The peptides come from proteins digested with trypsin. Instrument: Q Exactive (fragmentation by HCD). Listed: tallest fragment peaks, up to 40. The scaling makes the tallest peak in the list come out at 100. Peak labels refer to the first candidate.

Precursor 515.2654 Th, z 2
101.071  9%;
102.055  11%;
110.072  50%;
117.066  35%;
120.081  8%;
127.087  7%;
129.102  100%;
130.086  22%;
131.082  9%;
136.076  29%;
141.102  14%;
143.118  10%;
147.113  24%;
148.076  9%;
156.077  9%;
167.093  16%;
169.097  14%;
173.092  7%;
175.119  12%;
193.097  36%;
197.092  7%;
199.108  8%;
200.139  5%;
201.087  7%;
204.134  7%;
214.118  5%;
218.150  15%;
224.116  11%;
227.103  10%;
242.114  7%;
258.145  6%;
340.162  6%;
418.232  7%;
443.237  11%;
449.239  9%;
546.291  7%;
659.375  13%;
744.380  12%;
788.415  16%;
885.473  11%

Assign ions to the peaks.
[(129.102, "y1-H2O"), (117.066, "a1"), (147.113, "y1"), (130.086, "y1-NH3"), (788.415, "y7"), (218.150, "y2"), (659.375, "y6"), (443.237, "y8++"), (885.473, "y8"), (102.055, "imm. E"), (101.071, "imm. Q"), (242.114, "b2"), (418.232, "y4"), (546.291, "y5"), (214.118, "a2"), (200.139, "y2-H2O")]

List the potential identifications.
[+57.0215]-SPELQAEAK
How sure: 0.85
Close rivals: nothing close

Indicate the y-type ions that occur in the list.
y1, y2, y4, y5, y6, y7 and y8.

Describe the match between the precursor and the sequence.
The expected m/z is 515.2642, making the error +2.3 ppm.

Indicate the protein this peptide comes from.
Apolipoprotein A-II (APOA2, P02652), residues 54 to 62.

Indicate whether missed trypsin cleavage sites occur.
No missed cleavages.